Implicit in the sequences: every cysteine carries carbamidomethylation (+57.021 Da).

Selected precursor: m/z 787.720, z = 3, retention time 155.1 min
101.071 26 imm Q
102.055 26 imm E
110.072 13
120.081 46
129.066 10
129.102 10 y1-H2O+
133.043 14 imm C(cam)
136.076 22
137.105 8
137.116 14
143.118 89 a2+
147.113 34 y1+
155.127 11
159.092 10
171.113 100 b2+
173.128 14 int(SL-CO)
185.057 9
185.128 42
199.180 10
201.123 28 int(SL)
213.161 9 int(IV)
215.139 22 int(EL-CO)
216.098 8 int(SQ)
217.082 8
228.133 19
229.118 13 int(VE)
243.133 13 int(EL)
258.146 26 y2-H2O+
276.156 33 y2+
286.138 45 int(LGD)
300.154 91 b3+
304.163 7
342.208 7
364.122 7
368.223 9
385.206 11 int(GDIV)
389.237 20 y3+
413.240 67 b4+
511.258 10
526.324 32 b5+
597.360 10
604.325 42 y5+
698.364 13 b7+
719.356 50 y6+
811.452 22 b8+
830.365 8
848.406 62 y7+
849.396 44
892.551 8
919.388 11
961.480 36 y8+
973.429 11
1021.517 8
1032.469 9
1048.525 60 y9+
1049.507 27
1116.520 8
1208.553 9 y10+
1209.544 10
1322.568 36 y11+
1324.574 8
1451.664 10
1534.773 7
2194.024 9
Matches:
1) AVELLGDIVQ(deam)NCSLEDSQIEK: about even, 60%
2) AVELLGDIVQNCSLEDSQIEK at M+1: less likely, 25%
3) AVELLGDIVQN(deam)CSLEDSQIEK: less likely, 10%
Protein match: Cytochrome b-c1 complex subunit 1, mitochondrial (UQCRC1, P31930)
Location: 143-163
Neutral mass: 2360.138 Da

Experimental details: Sample species: Homo sapiens. Proteolytic enzyme: trypsin. The spectra were recorded with HCD fragmentation.